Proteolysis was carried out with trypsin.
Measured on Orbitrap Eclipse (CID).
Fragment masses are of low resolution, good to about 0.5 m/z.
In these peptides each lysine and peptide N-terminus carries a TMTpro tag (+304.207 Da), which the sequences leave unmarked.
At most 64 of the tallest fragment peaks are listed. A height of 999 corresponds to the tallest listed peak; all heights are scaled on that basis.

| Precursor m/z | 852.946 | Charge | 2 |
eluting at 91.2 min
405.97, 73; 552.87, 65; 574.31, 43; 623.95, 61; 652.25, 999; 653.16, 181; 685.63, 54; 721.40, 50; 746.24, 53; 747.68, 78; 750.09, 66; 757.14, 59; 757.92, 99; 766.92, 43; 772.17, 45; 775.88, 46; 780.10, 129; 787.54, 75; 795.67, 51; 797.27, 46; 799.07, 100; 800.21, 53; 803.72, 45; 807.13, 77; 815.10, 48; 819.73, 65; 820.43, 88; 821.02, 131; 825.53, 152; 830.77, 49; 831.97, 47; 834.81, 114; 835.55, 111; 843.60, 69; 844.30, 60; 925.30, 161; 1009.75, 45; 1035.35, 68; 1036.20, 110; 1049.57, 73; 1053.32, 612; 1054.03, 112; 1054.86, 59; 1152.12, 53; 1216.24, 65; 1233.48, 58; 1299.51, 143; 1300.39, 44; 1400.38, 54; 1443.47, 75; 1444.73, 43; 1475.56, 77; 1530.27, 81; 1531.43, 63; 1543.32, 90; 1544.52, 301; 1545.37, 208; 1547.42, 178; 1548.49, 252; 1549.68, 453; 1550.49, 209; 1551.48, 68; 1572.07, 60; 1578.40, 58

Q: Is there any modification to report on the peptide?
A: Nope.

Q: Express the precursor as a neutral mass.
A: Take the m/z, subtract 1.00728, multiply what remains by 2, and you get 1703.877 Da.

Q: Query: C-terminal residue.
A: Arginine [R].

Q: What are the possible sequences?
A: TFVQGTDYNLSR
Conf.: almost certain

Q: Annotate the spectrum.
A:
652.25 y5 or b3
820.43 b5-NH3
925.30 y8
1053.32 y9
1299.51 y11
1300.39 y11 iso1
1443.47 b10

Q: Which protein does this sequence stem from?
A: Gp16.2 (16.2, B6V2Q7), residues 357 to 368.

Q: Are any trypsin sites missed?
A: No.